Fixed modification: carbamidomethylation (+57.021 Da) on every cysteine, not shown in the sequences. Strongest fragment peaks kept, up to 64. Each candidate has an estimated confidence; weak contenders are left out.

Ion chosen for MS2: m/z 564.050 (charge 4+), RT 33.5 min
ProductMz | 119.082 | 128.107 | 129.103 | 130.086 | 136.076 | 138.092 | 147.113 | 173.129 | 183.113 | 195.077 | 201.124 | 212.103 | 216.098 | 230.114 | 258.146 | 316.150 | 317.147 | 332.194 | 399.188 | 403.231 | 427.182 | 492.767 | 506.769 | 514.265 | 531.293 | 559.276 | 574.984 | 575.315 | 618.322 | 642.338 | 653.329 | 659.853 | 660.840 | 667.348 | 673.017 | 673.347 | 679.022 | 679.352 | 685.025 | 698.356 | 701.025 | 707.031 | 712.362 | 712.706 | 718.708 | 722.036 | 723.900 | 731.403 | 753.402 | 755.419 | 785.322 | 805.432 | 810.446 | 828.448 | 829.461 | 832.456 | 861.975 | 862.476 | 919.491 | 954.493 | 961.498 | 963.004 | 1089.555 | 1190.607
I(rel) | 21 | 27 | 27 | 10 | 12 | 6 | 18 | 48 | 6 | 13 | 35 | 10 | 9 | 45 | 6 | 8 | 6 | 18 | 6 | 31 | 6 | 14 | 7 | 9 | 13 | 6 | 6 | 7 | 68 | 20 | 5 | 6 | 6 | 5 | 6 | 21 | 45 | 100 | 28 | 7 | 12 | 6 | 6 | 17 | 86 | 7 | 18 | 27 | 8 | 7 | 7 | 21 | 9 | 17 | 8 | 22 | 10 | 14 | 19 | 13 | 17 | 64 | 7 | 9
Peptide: VTQSDLYKKTQETLSQAGQK
Confidence: almost certain, 99%
Mods: none; Molecular formula: C96H161N27O35; Calculated mass: 2252.1648 Da; Matched intensity: 67%; Backbone bonds with an ion: 19 of 19; Protein: Tumor protein D54 (TPD52L2, O43399); Location: 120-139; Organism: Homo sapiens; Neutral mass: 2252.171 Da; Stretches of unproven order: none
Peak labels:
129.103 y1-H2O
130.086 y1-NH3
136.076 imm Y
138.092 y2^2+
147.113 y1
173.129 a2
183.113 b2-H2O
201.124 b2
212.103 internal TQ-H2O
216.098 internal QS
230.114 internal TQ
258.146 y2-NH3
316.150 internal SDL
317.147 internal TQS
332.194 y3
399.188 b4-NH3
403.231 y4
514.265 y5-NH3
531.293 y5
574.984 y15^3+
575.315 y15^3+ isotope
618.322 y6
642.338 y17^3+
659.853 y12^2+
685.025 y18^3+
718.708 y19^3+
723.900 y13^2+
731.403 y7
805.432 y14^2+
832.456 y8
861.975 y15^2+
862.476 y15^2+ isotope
919.491 y16^2+
954.493 y17-NH3^2+
961.498 y9
963.004 y17^2+
1089.555 y10
1190.607 y11

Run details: Derived from Homo sapiens. Digestion enzyme: trypsin. Note that fragmentation was by HCD.